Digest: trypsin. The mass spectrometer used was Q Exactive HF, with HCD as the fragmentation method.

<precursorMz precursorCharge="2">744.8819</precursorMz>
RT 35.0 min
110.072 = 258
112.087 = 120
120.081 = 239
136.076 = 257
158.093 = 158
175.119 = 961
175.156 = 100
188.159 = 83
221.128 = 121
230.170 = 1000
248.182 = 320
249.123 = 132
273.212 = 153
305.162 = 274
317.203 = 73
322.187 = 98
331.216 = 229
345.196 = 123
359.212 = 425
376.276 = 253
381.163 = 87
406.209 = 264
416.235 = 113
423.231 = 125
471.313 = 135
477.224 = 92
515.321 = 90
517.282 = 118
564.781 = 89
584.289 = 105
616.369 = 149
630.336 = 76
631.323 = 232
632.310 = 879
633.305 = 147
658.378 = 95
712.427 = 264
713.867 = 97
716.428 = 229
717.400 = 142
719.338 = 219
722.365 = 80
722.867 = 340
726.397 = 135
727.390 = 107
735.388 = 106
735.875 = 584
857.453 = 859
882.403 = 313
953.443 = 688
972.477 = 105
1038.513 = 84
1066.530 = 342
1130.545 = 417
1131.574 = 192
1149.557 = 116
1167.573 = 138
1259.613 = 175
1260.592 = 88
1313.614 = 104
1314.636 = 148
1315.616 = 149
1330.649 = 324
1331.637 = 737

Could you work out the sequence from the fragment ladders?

The precursor is at m/z 744.8819, its charge is 2+, and its neutral mass is 1487.749 Da.

y series, read from the C-terminus, starting from water plus a proton (19.018):
y1 175.119: +156.101 = R
y2 322.187: +147.068 = F
y3 423.231: +101.044 = T
y? 857.453: +434.222 = unidentified residues
y? 972.477: +115.024 = D
y? 1130.545: +158.068 = a gap that could be A + S, or G + T
Subtract the last y ion from the whole peptide (MH+): 358.21 = E with the terminal +229.16

b series read N-terminus first; origin at a proton (1.007):
b1 359.212: +358.205 = E with the terminal +229.16
b2 416.235: +57.023 = G
b3 517.282: +101.047 = T
b4 632.310: +115.028 = D
b5 719.338: +87.028 = S
b6 882.403: +163.065 = Y
b7 953.443: +71.040 = A
b8 1066.530: +113.087 = L/I
b9 1167.573: +101.043 = T
b10 1314.636: +147.063 = F
How far from the last b ion to MH+ minus water? 156.11 = R

The matched peptide reads [TMT6plex]-EGTDSYAITFR and has a calculated mass of 1487.746 Da. The mass differences alone cannot distinguish L from I.

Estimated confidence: 99%
Fragment annotation:
R-NH3 immonium: 112.087
F immonium: 120.081
Y immonium: 136.076
y1-NH3+: 158.093
y1+: 175.119
internal-TF-CO: 221.128
cleaved tag: 230.170
internal-TF: 249.123
y2-NH3+: 305.162
y2+: 322.187
a1+: 331.216
b1+: 359.212
y3-NH3+: 406.209
b2+: 416.235
y3+: 423.231
b3+: 517.282
b4+: 632.310
b5+: 719.338
parent-H2O++: 735.875
y7+: 857.453
b6+: 882.403
b7+: 953.443
y8+: 972.477
b8+: 1066.530
y10+: 1130.545
b9-H2O+: 1149.557
b9+: 1167.573
b10+: 1314.636